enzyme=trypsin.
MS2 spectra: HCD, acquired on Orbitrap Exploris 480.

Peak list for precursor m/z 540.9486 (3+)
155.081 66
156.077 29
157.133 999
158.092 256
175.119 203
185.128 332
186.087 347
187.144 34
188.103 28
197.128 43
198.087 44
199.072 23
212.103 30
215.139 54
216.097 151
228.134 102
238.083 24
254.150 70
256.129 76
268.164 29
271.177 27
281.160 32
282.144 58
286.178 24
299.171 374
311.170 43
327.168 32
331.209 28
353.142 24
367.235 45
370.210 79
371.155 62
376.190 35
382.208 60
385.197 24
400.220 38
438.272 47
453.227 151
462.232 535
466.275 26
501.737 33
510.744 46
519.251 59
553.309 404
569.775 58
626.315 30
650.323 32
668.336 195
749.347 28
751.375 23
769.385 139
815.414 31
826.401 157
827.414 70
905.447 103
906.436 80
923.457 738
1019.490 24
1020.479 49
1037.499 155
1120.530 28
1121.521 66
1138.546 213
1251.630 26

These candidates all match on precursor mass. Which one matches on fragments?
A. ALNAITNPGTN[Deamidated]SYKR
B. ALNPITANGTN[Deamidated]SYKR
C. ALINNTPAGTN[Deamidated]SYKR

(A)
The number of matched b and y ions is 18 for A, 9 for B and 8 for C.

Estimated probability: 0.99
Assignments:
| m/z | ion |
|---|---|
| 155.08 | int(PG) |
| 157.13 | a(2) |
| 158.09 | y(1)-NH3 |
| 175.12 | y(1) |
| 185.13 | b(2) |
| 186.09 | int(NA) |
| 187.14 | int(IT-CO) |
| 188.10 | int(TN-CO) |
| 197.13 | int(IT-H2O) |
| 198.09 | int(TN-H2O) |
| 212.10 | int(NP) |
| 215.14 | int(IT) |
| 216.10 | int(TN) |
| 228.13 | int(LN) |
| 256.13 | int(PGT) |
| 268.16 | int(AIT-H2O) |
| 271.18 | a(3) |
| 281.16 | b(3)-H2O |
| 282.14 | b(3)-NH3 |
| 286.18 | int(AIT) |
| 299.17 | b(3) |
| 370.21 | b(4) |
| 371.16 | int(PGTN[Deamidated]) |
| 376.19 | y(6)-H2O²⁺ |
| 385.20 | y(6)²⁺ |
| 400.22 | int(NAIT) |
| 453.23 | y(8)-H2O²⁺ |
| 462.23 | y(8)²⁺ |
| 466.28 | y(3) |
| 510.74 | y(9)-NH3²⁺ |
| 519.25 | y(9)²⁺ |
| 553.31 | y(4) |
| 569.78 | y(10)²⁺ |
| 626.32 | y(11)²⁺ |
| 650.32 | y(5)-H2O |
| 668.34 | y(5) |
| 751.38 | y(6)-H2O |
| 769.39 | y(6) |
| 826.40 | y(7) |
| 905.45 | y(8)-H2O |
| 906.44 | y(8)-NH3 |
| 923.46 | y(8) |
| 1019.49 | y(9)-H2O |
| 1020.48 | y(9)-NH3 |
| 1037.50 | y(9) |
| 1120.53 | y(10)-H2O |
| 1121.52 | y(10)-NH3 |
| 1138.55 | y(10) |
| 1251.63 | y(11) |